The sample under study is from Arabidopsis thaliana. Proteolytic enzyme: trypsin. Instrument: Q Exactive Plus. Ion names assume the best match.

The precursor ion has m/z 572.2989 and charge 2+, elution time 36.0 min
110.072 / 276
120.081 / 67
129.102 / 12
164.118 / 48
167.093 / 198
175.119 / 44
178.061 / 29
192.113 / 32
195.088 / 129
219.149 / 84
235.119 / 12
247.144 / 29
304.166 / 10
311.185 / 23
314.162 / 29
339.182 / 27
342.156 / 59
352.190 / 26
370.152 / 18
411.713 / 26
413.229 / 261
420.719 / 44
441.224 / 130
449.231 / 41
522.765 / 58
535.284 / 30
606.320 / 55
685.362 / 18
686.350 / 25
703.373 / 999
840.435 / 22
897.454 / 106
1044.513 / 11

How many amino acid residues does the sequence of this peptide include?
The peptide has 11 residues.

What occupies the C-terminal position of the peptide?
R (arginine).

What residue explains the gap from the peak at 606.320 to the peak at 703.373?
The spacing comes out at 97.053. That corresponds to proline (P), residue mass 97.053.

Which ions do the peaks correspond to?
175.119,y1 +R
535.284,y5
606.320,y6 +A
703.373,y7 +P
352.190,y7²⁺
840.435,y8 +H
420.719,y8²⁺
897.454,y9 +G
449.231,y9²⁺
1044.513,y10 +F
522.765,y10²⁺
247.144,b2 +VF
304.166,b3 +G
441.224,b4 +H
685.362,y7-H2O
686.350,y7-NH3
411.713,y8-H2O²⁺
219.149,a2
413.229,a4
167.093,internal GH-CO
195.088,internal GH
235.119,internal HP
342.156,internal FGH
110.072,imm(H)
120.081,imm(F)

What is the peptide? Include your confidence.
VFGHPASTATR
Conf.: 0.99